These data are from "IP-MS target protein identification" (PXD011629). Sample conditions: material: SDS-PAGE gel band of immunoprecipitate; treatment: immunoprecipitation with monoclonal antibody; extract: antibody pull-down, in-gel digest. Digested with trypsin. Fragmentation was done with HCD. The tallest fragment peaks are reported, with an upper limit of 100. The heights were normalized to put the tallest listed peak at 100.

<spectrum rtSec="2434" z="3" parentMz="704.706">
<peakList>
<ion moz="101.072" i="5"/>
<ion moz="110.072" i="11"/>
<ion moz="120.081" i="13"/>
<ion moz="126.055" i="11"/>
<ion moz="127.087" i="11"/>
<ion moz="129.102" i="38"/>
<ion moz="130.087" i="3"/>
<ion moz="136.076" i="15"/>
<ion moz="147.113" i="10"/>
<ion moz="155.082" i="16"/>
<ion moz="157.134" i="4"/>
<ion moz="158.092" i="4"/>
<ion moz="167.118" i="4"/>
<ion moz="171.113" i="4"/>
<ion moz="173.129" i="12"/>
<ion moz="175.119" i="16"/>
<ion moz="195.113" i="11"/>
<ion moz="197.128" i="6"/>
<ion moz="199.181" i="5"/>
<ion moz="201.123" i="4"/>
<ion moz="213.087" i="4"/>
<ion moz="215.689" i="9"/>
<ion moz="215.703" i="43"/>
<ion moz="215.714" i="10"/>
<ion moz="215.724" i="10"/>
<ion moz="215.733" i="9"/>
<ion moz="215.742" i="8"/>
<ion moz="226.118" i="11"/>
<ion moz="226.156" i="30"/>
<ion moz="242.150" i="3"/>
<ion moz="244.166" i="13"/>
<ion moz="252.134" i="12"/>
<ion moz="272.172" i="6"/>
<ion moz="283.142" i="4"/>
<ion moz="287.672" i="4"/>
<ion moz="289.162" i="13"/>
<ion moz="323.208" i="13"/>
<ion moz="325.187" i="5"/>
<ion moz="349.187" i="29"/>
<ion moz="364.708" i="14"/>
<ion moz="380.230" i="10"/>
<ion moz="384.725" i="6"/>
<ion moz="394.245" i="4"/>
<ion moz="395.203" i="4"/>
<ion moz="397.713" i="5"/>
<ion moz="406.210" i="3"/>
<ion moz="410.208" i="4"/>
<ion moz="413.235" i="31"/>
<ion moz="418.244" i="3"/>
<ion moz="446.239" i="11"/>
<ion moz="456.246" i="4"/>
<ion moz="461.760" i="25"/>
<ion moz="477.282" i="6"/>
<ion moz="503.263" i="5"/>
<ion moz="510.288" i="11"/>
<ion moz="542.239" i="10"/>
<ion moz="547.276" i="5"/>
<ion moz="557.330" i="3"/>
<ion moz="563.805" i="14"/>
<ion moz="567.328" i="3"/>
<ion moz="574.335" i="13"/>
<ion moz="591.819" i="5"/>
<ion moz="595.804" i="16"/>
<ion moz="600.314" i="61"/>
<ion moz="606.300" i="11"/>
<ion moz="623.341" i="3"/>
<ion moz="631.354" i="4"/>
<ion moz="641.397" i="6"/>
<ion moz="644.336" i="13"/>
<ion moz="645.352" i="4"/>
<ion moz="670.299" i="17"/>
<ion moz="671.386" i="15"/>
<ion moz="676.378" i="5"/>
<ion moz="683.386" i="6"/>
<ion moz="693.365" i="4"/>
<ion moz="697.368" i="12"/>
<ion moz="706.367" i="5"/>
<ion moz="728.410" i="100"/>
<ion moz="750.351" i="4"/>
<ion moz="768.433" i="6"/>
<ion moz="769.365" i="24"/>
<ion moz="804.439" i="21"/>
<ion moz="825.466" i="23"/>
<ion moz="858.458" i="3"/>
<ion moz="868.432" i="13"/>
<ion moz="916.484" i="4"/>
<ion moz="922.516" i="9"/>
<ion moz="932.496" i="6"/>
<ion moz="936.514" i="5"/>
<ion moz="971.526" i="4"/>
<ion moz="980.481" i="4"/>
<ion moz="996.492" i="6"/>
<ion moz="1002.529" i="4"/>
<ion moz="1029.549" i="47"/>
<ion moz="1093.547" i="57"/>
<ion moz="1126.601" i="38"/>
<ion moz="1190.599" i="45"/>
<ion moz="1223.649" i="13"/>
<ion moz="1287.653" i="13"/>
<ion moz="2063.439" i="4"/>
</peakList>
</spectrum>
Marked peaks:
175.119 y1 +R
395.203 y3 +YG
542.239 y4 +M(ox)
670.299 y5 +Q
769.365 y6 +V
868.432 y7 +V
996.492 y8 +Q
1093.547 y9 +P
547.276 y9^2
1190.599 y10 +P
595.804 y10^2
1287.653 y11 +P
644.336 y11^2
226.156 b2 +KP
323.208 b3 +P
380.230 b4 +G
477.282 b5 +P
574.335 b6 +P
287.672 b6^2
671.386 b7 +P
728.410 b8 +G
364.708 b8^2
825.466 b9 +P
413.235 b9^2
922.516 b10 +P
461.760 b10^2
510.288 b11^2 +P
158.092 y1-NH3
606.300 y5-CH4SO
804.439 y7-CH4SO
932.496 y8-CH4SO
1029.549 y9-CH4SO
1126.601 y10-CH4SO
563.805 y10-CH4SO^2
1223.649 y11-CH4SO
127.087 internal PG-CO
155.082 internal PG
167.118 internal PP-CO
195.113 internal PP
226.118 internal PQ
252.134 internal PPG
325.187 internal PQV
349.187 internal PPGP
446.239 internal PPGPP
503.263 internal PGPPPG
101.072 imm Q
136.076 imm Y
Rank 1: KPPGPPPGPPPPQVVQM(ox)YGR - 99%
Modifications: oxidation on M17; Elemental formula: C97H150N26O25S; Theoretical neutral mass: 2111.0986 Da; Share of listed intensity explained: 65%; Backbone bonds with an ion: 17 of 19; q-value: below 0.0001; Taxon: Homo sapiens; Observed mass: 2111.096 Da